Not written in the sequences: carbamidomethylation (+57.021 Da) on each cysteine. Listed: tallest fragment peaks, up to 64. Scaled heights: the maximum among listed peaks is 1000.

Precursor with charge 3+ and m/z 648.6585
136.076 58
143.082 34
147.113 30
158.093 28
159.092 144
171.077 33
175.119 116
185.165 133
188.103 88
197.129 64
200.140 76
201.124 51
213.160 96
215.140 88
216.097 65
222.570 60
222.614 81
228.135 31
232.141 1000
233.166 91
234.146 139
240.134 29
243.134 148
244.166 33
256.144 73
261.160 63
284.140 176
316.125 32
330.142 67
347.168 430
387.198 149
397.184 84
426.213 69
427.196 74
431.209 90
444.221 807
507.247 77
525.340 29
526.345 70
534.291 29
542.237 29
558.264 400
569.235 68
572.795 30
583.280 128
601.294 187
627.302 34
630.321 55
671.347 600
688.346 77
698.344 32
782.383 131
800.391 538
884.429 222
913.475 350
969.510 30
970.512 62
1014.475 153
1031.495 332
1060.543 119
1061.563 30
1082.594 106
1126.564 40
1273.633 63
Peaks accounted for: 158.093 -> y1-NH3, 159.092 -> immonium W, 175.119 -> y1, 188.103 -> a2, 200.140 -> int(IN-CO), 215.140 -> int(LE-CO), 216.097 -> b2, 222.614 -> y4²⁺, 228.135 -> int(IN), 232.141 -> y2, 233.166 -> int(FL-CO), 243.134 -> int(LE), 256.144 -> int(PW-CO), 261.160 -> int(FL), 284.140 -> int(PW), 330.142 -> y3-NH3, 347.168 -> y3, 426.213 -> y4-H2O, 427.196 -> y4-NH3, 431.209 -> int(PWF), 444.221 -> y4, 507.247 -> b8-H2O²⁺, 558.264 -> y5, 572.795 -> b9²⁺, 583.280 -> b5-H2O, 601.294 -> b5, 671.347 -> y6, 698.344 -> b6, 782.383 -> y7-H2O, 800.391 -> y7, 884.429 -> b7, 913.475 -> y8, 1014.475 -> b8-NH3, 1031.495 -> b8, 1060.543 -> y9, 1126.564 -> b9-H2O, 1273.633 -> b10
Call: NTQKEPWFLEINPN[Deamidated]GR (very high)
Chemical formula: C87H130N24O27
Precursor mass error: -0.0 ppm
Matched intensity: 81%
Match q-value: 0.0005
From protein: Glutathione S-transferase GstA (BJF96_g10064, A0A2J8D5A3)
Residues: 42-57

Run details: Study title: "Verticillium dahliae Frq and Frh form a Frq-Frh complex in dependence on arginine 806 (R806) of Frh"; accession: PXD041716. The sample comes from Verticillium dahliae JR2. The sample: strain: JR2; material: mycelium; medium: simulated xylem medium; time: 2 days; extract: GFP pull-down eluate. Enzyme used for proteolysis: trypsin. Mass spectrometer used: Q Exactive HF. These are deconvoluted peaks, so an ion of higher charge, the precursor included, can appear at its 1+ m/z.